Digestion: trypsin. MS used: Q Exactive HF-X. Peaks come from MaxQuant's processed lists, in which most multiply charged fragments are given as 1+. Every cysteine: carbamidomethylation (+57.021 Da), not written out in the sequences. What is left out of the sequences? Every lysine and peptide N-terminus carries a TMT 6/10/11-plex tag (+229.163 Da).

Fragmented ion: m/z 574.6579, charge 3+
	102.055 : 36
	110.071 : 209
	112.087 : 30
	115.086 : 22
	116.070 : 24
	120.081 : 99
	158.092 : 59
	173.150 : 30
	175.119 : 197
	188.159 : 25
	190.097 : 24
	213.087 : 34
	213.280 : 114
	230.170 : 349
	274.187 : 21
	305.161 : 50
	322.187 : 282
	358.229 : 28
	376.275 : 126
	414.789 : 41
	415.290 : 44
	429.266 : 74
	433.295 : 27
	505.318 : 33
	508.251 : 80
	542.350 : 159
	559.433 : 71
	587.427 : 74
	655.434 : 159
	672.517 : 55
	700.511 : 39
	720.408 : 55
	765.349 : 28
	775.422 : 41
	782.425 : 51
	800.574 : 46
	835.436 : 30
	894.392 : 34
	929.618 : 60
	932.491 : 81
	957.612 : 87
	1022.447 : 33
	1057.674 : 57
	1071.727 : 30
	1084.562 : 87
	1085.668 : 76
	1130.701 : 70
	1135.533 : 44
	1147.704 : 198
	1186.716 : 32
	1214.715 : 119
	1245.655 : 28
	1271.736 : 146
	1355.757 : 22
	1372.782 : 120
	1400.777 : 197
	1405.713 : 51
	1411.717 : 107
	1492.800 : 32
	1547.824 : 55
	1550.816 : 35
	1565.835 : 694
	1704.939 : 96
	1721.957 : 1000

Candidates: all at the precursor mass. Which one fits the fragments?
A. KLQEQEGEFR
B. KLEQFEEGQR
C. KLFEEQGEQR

A
Number of matched b and y ions: 15 for A, 8 for B and 6 for C.

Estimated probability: 0.99
Annotation: parent (1721.96), cleaved tag (230.17), y2 (322.19), b8 (1400.78), y1 (175.12), b7 (1271.74), a8 (1372.78), b6 (1214.72), imm(F) (120.08), b4 (957.61), y4 (508.25), b5 (1085.67), b1 (587.43), a1 (559.43), a4 (929.62), y1-NH3 (158.09), a5 (1057.67), a2 (672.52), y2-NH3 (305.16), a3 (800.57), y9 (1135.53), b3++ (414.79), b2 (700.51), imm(E) (102.06), y7 (894.39), y8 (1022.45), a6 (1186.72), imm(R-NH3) (112.09), y6 (765.35)